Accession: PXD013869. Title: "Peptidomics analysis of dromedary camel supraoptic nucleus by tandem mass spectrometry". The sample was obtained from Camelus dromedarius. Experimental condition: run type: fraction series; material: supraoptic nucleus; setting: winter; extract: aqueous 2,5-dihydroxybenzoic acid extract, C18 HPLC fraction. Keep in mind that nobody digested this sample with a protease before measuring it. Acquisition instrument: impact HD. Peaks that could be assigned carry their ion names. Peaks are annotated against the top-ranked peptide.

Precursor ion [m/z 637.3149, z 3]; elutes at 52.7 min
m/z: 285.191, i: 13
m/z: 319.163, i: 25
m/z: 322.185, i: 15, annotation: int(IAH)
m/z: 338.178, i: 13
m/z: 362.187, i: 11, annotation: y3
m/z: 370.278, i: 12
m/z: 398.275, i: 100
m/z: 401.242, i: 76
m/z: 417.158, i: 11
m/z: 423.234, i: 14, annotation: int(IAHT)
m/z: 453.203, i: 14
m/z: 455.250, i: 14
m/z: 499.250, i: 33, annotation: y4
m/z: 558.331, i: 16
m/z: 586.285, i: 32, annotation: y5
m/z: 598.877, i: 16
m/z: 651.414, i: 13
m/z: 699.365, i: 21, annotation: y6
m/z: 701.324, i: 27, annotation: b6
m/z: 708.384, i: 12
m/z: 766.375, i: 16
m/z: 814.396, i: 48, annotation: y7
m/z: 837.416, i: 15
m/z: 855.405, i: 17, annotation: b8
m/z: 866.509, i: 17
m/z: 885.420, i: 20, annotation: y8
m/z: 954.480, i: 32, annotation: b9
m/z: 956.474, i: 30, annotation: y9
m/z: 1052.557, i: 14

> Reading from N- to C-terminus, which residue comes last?
T = threonine.

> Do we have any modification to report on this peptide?
No, none to report.

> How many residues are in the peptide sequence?
It contains 18 residues.

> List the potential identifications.
YDIAHTPGVAADLSHIET - 99%

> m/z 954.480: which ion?
The signal at m/z 954.480 is annotated b9: the first 9 residues (YDIAHTPGV), charge 1+.

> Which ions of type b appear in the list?
b6, b8 and b9.